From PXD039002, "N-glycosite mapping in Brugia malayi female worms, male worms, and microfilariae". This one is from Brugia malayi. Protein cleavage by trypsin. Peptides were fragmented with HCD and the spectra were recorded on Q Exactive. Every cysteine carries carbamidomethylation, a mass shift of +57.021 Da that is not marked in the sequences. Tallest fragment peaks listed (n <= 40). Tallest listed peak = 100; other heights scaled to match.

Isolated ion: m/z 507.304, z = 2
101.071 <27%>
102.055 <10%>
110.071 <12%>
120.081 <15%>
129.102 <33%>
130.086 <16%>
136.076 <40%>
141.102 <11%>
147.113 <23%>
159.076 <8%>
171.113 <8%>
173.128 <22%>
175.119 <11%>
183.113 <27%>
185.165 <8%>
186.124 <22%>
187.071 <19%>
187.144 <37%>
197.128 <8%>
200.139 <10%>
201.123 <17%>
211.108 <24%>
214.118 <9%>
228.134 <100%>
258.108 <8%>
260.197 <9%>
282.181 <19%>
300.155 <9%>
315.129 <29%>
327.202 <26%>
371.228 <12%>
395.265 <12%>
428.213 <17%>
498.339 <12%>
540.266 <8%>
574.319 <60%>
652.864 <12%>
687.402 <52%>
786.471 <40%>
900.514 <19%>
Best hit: INVLGEQIK (confidence 0.99)
PTMs: none; Chemical formula: C45H80N12O14; Cleavages seen: 6 of 8; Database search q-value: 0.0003; Precursor neutral mass: 1012.593 Da
Ions assigned: y1 +K (147.113) | y2 +I (260.197) | y5 +GEQ (574.319) | y6 +L (687.402) | y7 +V (786.471) | y8 +N (900.514) | b2 +IN (228.134) | b3 +V (327.202) | y1-H2O (129.102) | y1-NH3 (130.086) | y3-NH3 (371.228) | b2-NH3 (211.108) | a2 (200.139) | internal GE-CO (159.076) | internal LG (171.113) | internal NV-CO (186.124) | internal GE (187.071) | internal NV (214.118) | internal EQ (258.108) | internal LGE (300.155) | internal GEQ (315.129) | internal LGEQ (428.213) | imm(Q) (101.071) | imm(E) (102.055)